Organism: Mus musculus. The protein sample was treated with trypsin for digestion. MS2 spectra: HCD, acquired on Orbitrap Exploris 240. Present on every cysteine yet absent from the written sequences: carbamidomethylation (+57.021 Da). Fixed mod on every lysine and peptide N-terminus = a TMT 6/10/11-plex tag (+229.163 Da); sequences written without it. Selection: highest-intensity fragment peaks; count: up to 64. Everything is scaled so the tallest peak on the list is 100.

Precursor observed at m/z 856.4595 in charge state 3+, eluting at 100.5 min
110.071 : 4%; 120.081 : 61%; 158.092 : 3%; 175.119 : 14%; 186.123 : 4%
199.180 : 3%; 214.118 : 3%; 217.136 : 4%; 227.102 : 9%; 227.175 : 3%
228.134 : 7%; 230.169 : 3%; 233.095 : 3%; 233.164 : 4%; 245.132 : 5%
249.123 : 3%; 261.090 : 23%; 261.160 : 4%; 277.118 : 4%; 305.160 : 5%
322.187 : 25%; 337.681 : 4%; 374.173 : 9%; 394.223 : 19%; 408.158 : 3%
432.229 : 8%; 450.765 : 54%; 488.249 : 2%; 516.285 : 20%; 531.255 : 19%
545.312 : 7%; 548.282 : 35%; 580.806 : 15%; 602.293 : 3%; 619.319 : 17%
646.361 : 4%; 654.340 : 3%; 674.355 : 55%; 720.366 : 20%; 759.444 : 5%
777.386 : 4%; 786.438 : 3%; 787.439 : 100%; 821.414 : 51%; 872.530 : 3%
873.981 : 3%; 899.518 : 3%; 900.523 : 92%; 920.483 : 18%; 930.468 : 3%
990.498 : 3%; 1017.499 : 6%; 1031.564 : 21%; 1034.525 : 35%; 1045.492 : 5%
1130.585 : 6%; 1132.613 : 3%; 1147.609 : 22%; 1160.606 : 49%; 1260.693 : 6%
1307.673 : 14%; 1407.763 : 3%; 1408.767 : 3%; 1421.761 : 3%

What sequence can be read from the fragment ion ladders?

The precursor at m/z 856.4595, charge 3+, has a neutral mass of 2566.357 Da.

y series | from C-terminus | start H2O + H+ (19.018):
y1 175.119: +156.101 = R
y2 322.187: +147.068 = F
y4 548.282: +226.095 = possibly E + P (order not shown)
y5 619.319: +71.037 = A
y6 720.366: +101.047 = T
y7 821.414: +101.048 = T
y8 920.483: +99.069 = V
y9 1034.525: +114.042 = N
y10 1147.609: +113.084 = L/I
y11 1260.693: +113.084 = L/I
y12 1407.763: +147.070 = F
The gap from the last y ion to the whole peptide (MH+) is 1159.60, which corresponds to residues not identified by this step

Reading the b ions from the N-terminus, with a proton (1.007) as the start:
b2 432.229: +431.222 = possibly A + M, or D + S, after taking off the terminal +229.16 (order not shown)
b3 545.312: +113.083 = L/I
b4 674.355: +129.043 = E
b5 787.439: +113.084 = L/I
b6 900.523: +113.084 = L/I
b7 1031.564: +131.041 = M
b8 1160.606: +129.042 = E
b9 1307.673: +147.067 = F

Together the steps give {431.222}LELLMEFLLNVTTA{226.095}FR, with each open stretch written as its mass. L stands for leucine or isoleucine, which have the same mass.

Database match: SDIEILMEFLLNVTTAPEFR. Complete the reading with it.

431.222 = (tmt)-SD (calculated 431.222)
226.095 = PE (calculated 226.095)
The peptide's calculated mass is 2566.356 Da.

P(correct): 99%
Identified fragments: Imm-F at 120.08, y1-NH3 at 158.09, y1 at 175.12, internal NV-CO at 186.12, internal IL-CO at 199.18, internal NV at 214.12, internal LM-CO at 217.14, internal PE at 227.10, internal IL at 227.18, internal LN at 228.13, tag ion at 230.17, internal ME-CO at 233.10, internal FL-CO at 233.16, internal LM at 245.13, internal EF-CO at 249.12, internal ME at 261.09, internal FL at 261.16, internal EF at 277.12, y2-NH3 at 305.16, y2 at 322.19, internal LME at 374.17, internal MEF at 408.16, b2 at 432.23, y4-NH3 at 531.26, b3 at 545.31, y4 at 548.28, y5-NH3 at 602.29, y5 at 619.32, a4 at 646.36, b4 at 674.36, y6 at 720.37, a5 at 759.44, b5 at 787.44, y7 at 821.41, a6 at 872.53, b6 at 900.52, y8 at 920.48, y9-NH3 at 1017.50, b7 at 1031.56, y9 at 1034.53, y10-NH3 at 1130.59, a8 at 1132.61, y10 at 1147.61, b8 at 1160.61, y11 at 1260.69, b9 at 1307.67, y12 at 1407.76, y12 isotope at 1408.77